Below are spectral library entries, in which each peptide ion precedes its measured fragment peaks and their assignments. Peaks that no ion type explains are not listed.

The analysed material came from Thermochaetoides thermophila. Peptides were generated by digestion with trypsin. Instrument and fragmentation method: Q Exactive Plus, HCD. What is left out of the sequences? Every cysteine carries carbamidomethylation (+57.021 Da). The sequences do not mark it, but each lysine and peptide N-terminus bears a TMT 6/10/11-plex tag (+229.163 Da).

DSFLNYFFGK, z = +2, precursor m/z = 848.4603
120.081  121 [immonium F]
136.075  102 [immonium Y]
230.170  889 [cleaved tag]
345.196  594 [b(1)]
376.275  313 [y(1)]
404.233  141 [a(2)]
432.228  440 [b(2)]
433.296  744 [y(2)]
551.302  377 [a(3)]
561.285  70 [b(3)-H2O]
579.297  801 [b(3)]
580.364  843 [y(3)]
664.386  228 [a(4)]
692.381  637 [b(4)]
727.433  800 [y(4)]
778.428  137 [a(5)]
806.424  999 [b(5)]
839.454  303 [p-H2O++]
839.950  660 [p-NH3++]
890.497  569 [y(5)]
941.491  278 [a(6)]
969.486  702 [b(6)]
987.511  79 [y(6)-NH3]
1004.539  701 [y(6)]
1088.561  148 [a(7)]
1099.521  58 [b(7)-NH3]
1116.554  514 [b(7)]
1117.617  266 [y(7)]
1235.629  54 [a(8)]
1263.621  259 [b(8)]
1320.647  101 [b(9)]
1351.724  296 [y(9)]
Assignment confidence: almost certain, 99%

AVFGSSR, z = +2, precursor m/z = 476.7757
112.086  107 [immonium R-NH3]
120.080  259 [immonium F]
158.092  209 [y(1)-NH3]
175.118  548 [y(1)]
230.169  999 [cleaved tag]
245.123  179 [y(2)-NH3]
273.211  166 [a(1)]
301.206  344 [b(1)]
372.280  98 [a(2)]
389.177  75 [y(4)-NH3]
400.274  395 [b(2)]
467.768  301 [p-H2O++]
536.243  96 [y(5)-NH3]
547.342  280 [b(3)]
553.271  242 [y(5)]
604.364  438 [b(4)]
652.338  272 [y(6)]
663.401  172 [a(5)]
673.387  119 [b(5)-H2O]
691.396  457 [b(5)]
750.436  119 [a(6)]
760.420  84 [b(6)-H2O]
778.432  106 [b(6)]
Assignment confidence: almost certain, 99%